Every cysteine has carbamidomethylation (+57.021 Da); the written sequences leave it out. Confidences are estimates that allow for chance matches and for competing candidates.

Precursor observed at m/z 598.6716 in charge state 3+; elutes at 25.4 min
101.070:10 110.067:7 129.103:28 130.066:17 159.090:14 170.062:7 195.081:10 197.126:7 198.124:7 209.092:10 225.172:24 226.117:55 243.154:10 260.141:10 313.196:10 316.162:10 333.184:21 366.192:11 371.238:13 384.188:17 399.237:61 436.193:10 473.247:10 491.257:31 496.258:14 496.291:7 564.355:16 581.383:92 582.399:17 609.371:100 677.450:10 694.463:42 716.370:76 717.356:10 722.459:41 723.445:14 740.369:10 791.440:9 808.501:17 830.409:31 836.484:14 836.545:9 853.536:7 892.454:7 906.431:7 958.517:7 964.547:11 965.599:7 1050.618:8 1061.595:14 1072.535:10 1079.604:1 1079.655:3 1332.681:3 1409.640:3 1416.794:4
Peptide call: RLEPIINKNPQGTWK, 99%
Mods: none
Formula: C81H132N24O22
Precursor mass error: -1.0 ppm
Bond coverage: 8 of 14
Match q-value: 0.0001
Observed mass: 1792.993 Da
Peak identities: imm. Q (101.070), y1-H2O (129.103), imm. W (159.090), internal PQ-CO (198.124), internal PQ (226.117), y2-NH3 (316.162), a3 (371.238), internal PQGT (384.188), b3 (399.237), y4-H2O (473.247), y4 (491.257), b4 (496.291), b5 (609.371), a6 (694.463), y6 (716.370), b6 (722.459), a7 (808.501), y7 (830.409), b7 (836.484), y8 (958.517), b9-NH3 (1061.595), y9 (1072.535)

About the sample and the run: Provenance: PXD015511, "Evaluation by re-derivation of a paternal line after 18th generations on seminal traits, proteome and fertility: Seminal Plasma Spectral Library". The biological material was derived from Oryctolagus cuniculus. The sample: strain: paternal line R; material: seminal plasma; extract: 1D SDS-PAGE gel slices, in-gel trypsin digest. Digest: trypsin. The instrument used was TripleTOF 5600.